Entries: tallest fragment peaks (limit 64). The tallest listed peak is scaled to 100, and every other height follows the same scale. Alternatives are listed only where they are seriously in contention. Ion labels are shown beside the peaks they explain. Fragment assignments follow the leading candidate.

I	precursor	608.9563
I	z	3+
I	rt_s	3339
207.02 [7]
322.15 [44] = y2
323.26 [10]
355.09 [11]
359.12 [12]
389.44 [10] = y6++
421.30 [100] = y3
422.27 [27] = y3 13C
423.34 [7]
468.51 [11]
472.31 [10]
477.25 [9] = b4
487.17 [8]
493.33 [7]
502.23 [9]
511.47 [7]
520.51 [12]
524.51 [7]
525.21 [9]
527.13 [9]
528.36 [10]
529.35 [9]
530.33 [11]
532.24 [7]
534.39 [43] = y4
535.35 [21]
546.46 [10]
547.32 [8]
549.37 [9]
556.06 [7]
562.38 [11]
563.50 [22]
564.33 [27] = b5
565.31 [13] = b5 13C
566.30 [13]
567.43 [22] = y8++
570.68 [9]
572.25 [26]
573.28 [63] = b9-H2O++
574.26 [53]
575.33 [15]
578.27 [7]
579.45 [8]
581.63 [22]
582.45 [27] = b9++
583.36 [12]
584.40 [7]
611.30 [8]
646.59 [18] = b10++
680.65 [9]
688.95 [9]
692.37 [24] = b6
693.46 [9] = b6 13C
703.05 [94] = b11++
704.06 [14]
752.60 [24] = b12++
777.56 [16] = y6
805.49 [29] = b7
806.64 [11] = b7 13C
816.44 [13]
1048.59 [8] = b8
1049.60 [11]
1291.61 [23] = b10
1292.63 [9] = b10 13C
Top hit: IAEYSQLY[+79.9663]DQIVFR
Confidence: 0.99
Explained intensity: 57% | Bonds covered: 9 of 13 | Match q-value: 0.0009 | Organism: Homo sapiens | Order taken from the database: I1-Y4, F13-R14

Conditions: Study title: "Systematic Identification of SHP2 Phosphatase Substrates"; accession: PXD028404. Sample source (organism): Homo sapiens. Experimental condition: strain: HEK293 SHP2 knockout; material: cells; genotype: SHP2 C459S/D425A substrate-trapping mutant; treatment: EGF; extract: global, PT66 phosphotyrosine antibody and PolyMAC enrichment. Proteolysis: trypsin. The fragmentation method was CID, and the measurements were made on LTQ Orbitrap Velos. Fragment masses are of low resolution, good to about 0.5 m/z.